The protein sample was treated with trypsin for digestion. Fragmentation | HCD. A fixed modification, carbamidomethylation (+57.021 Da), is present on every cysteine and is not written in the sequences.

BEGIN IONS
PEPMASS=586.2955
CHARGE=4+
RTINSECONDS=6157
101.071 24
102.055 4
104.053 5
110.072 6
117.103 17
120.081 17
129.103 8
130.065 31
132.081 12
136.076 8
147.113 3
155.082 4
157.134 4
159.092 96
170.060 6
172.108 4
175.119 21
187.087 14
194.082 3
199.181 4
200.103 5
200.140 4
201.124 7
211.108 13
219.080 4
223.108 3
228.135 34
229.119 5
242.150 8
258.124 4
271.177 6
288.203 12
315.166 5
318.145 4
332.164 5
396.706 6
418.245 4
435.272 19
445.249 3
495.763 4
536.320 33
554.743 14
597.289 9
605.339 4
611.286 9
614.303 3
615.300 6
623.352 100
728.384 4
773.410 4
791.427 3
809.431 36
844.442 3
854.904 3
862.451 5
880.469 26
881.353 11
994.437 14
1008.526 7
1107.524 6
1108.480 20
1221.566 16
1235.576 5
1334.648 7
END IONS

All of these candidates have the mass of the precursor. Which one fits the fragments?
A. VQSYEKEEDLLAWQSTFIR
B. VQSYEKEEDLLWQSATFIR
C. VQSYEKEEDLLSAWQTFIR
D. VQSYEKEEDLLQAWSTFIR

Candidate D. b and y ions that find a matching peak: 13 for A, 12 for B, 12 for C and 15 for D.

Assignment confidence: very high
Peak annotations: imm. Q at 101.071, imm. E at 102.055, imm. F at 120.081, imm. Y at 136.076, imm. W at 159.092, int. QA-CO at 172.108, y1 at 175.119, int. QA at 200.103, a2 at 200.140, int. DL-CO at 201.124, b2-NH3 at 211.108, b2 at 228.135, int. DL at 229.119, int. LQ at 242.150, int. AW at 258.124, y2-NH3 at 271.177, y2 at 288.203, b3 at 315.166, y6-NH3²⁺ at 396.706, y3-NH3 at 418.245, y3 at 435.272, y8-H2O²⁺ at 495.763, y4 at 536.320, b9²⁺ at 554.743, y5-H2O at 605.339, b10²⁺ at 611.286, y5 at 623.352, y6-H2O at 791.427, y6 at 809.431, y7-H2O at 862.451, y7 at 880.469, y8 at 1008.526, b9 at 1108.480, b10 at 1221.566, b11 at 1334.648